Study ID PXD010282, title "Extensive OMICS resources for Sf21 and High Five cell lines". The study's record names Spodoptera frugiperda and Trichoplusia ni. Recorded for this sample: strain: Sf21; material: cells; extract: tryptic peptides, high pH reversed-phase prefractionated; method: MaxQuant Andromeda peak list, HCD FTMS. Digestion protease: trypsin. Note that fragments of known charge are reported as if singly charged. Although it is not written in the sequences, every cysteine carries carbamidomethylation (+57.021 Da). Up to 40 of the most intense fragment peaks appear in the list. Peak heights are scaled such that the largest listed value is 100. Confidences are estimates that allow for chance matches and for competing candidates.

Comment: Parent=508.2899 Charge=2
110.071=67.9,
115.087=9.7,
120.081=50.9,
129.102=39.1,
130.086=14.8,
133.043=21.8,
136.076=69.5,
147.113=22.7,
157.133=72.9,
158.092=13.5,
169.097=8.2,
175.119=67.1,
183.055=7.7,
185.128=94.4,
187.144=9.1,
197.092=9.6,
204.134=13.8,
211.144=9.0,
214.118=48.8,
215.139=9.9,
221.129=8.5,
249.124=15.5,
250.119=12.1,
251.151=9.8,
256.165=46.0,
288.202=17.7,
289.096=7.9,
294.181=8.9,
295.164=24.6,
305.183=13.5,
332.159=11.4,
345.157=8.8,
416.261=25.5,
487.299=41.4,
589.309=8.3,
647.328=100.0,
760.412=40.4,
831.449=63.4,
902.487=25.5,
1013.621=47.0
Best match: LAALCAGLAR [55%]; else IAALCAGLAR [40%]
Mass alone cannot separate the I and L versions.
Fragment annotation (best match): 647.328 -> y6, 185.128 -> b2, 157.133 -> a2, 175.119 -> y1, 831.449 -> y8, 256.165 -> b3, 487.299 -> y5, 760.412 -> y7, 416.261 -> y4, 902.487 -> y9, 133.043 -> C(cam) immonium, 158.092 -> y1-NH3, 345.157 -> int. ALC, 289.096 -> int. CAG